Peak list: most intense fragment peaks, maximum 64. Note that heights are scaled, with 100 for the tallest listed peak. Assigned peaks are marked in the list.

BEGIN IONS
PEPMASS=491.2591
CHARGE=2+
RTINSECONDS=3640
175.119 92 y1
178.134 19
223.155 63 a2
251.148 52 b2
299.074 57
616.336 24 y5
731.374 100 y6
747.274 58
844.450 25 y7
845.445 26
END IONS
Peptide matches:
1. HIDNVLDR (99%)
Elemental formula: C41H68N14O14
Theoretical neutral mass: 980.5039 Da
Mass error: -0.3 ppm
Matched intensity: 69%
Bond coverage: 4 of 7
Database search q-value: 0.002
Observed mass: 980.504 Da

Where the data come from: Proteins were cut into peptides with trypsin. Spectra were acquired on Q Exactive.